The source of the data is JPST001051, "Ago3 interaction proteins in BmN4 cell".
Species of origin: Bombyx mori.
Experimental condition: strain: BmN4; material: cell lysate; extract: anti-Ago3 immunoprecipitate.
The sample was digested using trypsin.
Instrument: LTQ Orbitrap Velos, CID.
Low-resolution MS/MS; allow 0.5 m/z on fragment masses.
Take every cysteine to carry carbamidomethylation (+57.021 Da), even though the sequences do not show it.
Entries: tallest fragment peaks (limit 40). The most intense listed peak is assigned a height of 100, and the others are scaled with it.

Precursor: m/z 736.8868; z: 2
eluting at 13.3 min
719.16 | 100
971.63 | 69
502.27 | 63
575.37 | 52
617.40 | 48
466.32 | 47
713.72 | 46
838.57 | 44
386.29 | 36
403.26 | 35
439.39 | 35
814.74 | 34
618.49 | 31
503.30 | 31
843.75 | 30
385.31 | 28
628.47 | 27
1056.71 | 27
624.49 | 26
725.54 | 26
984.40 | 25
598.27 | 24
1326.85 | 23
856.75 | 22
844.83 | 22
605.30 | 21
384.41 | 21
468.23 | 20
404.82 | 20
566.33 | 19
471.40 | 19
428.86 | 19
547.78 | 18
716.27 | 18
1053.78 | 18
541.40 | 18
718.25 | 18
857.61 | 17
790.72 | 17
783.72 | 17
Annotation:
- y5, 617.40
- y7 +LL, 843.75
- y8 +Q, 971.63
- b8, 856.75
- b7-H2O, 725.54
- b8-H2O, 838.57
- b4-H2O or y3-H2O, 385.31
- b4 or y3, 403.26
- b5 or y4, 502.27
- y9-NH3 or b10-NH3, 1053.78
- b12 or y12-NH3, 1326.85
Leading candidate: EADSVQLLDVQQK (high)
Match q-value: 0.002; Neutral mass: 1471.759 Da; Residues whose order the peaks leave open: E1-V5, D9-K13